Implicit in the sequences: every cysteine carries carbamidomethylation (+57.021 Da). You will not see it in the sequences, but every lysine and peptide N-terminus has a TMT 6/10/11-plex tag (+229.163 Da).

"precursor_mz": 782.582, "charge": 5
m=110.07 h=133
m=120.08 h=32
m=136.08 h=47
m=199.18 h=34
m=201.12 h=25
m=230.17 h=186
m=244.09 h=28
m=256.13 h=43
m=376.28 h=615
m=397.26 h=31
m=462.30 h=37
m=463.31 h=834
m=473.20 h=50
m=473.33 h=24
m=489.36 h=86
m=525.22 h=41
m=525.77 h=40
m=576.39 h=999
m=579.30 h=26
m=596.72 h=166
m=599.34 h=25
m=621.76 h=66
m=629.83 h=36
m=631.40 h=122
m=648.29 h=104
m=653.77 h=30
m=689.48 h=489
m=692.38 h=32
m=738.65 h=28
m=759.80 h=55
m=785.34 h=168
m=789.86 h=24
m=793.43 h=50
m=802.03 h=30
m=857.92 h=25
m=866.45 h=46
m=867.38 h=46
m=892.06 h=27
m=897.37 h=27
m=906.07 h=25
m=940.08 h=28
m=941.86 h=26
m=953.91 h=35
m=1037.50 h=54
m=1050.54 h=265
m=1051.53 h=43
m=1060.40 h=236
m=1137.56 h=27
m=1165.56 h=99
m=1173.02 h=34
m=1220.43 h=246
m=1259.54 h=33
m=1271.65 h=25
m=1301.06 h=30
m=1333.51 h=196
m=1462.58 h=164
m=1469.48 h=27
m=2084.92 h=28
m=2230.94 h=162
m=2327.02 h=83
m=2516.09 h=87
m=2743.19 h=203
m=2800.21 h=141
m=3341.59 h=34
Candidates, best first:
- ECEHCDCLQGFQLTHSLGGGTGSGMGTLLISK (99%)
PTMs: only the fixed ones; Intensity explained: 70%; Backbone bonds with an ion: 17 of 31; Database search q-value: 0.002; Protein: Tubulin beta-6 chain (TUBB6, Q9BUF5)
Matched peaks:
- 376.28: y1
- 463.31: y2
- 576.39: y3
- 689.48: y4
- 648.29: b3
- 785.34: b4
- 473.20: b5^2+
- 1060.40: b6
- 1220.43: b7
- 1333.51: b8
- 759.80: b10^2+
- 897.37: b12^2+
- 953.91: b13^2+
- 1173.02: b17^2+
- 2516.09: b20
- 892.06: b22^3+
- 940.08: b24^3+
- 2327.02: b17-H2O
- 2743.19: b23-H2O
- 2800.21: b24-H2O
- 201.12: int(SL)
- 110.07: H immonium
- 120.08: F immonium
- 230.17: tag ion

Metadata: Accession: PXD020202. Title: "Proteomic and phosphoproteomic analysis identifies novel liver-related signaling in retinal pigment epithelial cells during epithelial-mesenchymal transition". The sample was sourced from Homo sapiens. Sample details: strain: hiPSC-derived retinal pigment epithelium (from IMR-90 fibroblast iPSCs); material: cells. Digestion of the proteins employed trypsin. For these measurements the instrument was Q Exactive. Where isotope peaks gave a fragment's charge, it was converted to its singly charged m/z.